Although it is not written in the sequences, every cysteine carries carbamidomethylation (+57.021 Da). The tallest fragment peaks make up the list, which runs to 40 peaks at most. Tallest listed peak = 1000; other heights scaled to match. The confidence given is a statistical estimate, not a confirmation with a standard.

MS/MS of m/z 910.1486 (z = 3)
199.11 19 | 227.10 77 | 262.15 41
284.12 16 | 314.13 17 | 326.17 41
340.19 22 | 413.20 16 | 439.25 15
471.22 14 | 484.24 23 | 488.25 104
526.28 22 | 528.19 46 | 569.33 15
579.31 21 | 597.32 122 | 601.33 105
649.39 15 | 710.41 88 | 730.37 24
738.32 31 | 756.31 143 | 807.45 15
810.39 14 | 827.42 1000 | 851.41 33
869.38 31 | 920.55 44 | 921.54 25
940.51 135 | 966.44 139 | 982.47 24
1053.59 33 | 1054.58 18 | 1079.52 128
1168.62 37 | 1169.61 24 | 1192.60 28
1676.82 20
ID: AISPEVLPLPADEDLDLLPELPESR (confidence 99%)
Mods: none
Chemical formula: C122H198N28O42
Precursor mass error: +0.8 ppm
Backbone bonds with an ion: 12 of 24
Stretches of unproven order: A1-V6, P10-L15, P22-E23, S24-R25
Fragment ions:
199.11 19 (internal PE-CO) | 227.10 77 (internal PE) | 262.15 41 (y2)
284.12 16 (internal PAD) | 314.13 17 (internal SPE) | 326.17 41 (internal PEV)
340.19 22 (internal LPE) | 413.20 16 (internal SPEV) | 439.25 15 (internal PEVL)
471.22 14 (y4-NH3) | 484.24 23 (?) | 488.25 104 (y4)
526.28 22 (?) | 528.19 46 (internal PADED) | 569.33 15 (a6)
579.31 21 (b6-H2O) | 597.32 122 (b6) | 601.33 105 (y5)
649.39 15 (internal PEVLPL) | 710.41 88 (b7) | 730.37 24 (y6)
738.32 31 (?) | 756.31 143 (?) | 807.45 15 (b8)
810.39 14 (y7-NH3) | 827.42 1000 (y7) | 851.41 33 (?)
869.38 31 (?) | 920.55 44 (b9) | 921.54 25 (?)
940.51 135 (y8) | 966.44 139 (?) | 982.47 24 (?)
1053.59 33 (y9) | 1054.58 18 (?) | 1079.52 128 (?)
1168.62 37 (y10) | 1169.61 24 (?) | 1192.60 28 (?)
1676.82 20 (?)

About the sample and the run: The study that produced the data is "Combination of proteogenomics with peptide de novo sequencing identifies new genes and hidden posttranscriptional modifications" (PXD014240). In terms of species, the sample is from Sordaria macrospora. Sample conditions: strain: R19027 (wild type); genotype: wild type; genome: PRJNA391581; material: mycelium; time: 7 days; medium: BMM liquid medium; method: trypsin digestion, pH 8. Digestion protease: trypsin.